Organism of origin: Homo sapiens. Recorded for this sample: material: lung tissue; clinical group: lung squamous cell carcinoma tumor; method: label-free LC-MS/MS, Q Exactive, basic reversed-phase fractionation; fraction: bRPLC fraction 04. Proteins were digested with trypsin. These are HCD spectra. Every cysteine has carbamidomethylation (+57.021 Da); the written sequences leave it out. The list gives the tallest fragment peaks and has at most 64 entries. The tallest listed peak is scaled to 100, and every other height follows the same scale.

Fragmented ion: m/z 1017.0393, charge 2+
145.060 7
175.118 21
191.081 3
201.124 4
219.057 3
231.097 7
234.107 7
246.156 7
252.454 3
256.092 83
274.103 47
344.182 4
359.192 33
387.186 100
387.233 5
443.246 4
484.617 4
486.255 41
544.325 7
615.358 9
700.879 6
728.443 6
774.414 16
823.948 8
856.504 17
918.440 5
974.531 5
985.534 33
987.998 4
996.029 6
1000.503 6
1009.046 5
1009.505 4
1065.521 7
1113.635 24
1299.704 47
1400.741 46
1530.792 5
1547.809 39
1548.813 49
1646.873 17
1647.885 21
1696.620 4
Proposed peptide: (+43.01)-TEIVFTGEKEQLAQAVAR (near certain)
PTMs: carbamylation on the N-terminus
Chemical formula: C88H145N25O30
Protein: Vigilin (HDLBP, Q00341)
Residues: 266-283
Protein's organism: Homo sapiens
Neutral mass: 2032.064 Da
Stretches of unproven order: G7-E8, Q14-V16
Annotation:
145.060 7 b1
175.118 21 y1
191.081 3 unknown
201.124 4 unknown
219.057 3 unknown
231.097 7 unknown
234.107 7 unknown
246.156 7 y2
252.454 3 unknown
256.092 83 b2-18
274.103 47 b2
344.182 4 unknown
359.192 33 a3
387.186 100 b3
387.233 5 unknown
443.246 4 unknown
484.617 4 unknown
486.255 41 b4
544.325 7 y5
615.358 9 y6
700.879 6 y13(2+)
728.443 6 y7
774.414 16 y14(2+)
823.948 8 y15(2+)
856.504 17 y8
918.440 5 unknown
974.531 5 unknown
985.534 33 y9
987.998 4 unknown
996.029 6 unknown
1000.503 6 unknown
1009.046 5 unknown
1009.505 4 unknown
1065.521 7 unknown
1113.635 24 y10
1299.704 47 y12
1400.741 46 y13
1530.792 5 y14-17
1547.809 39 y14
1548.813 49 y14 13C
1646.873 17 y15
1647.885 21 y15 13C
1696.620 4 unknown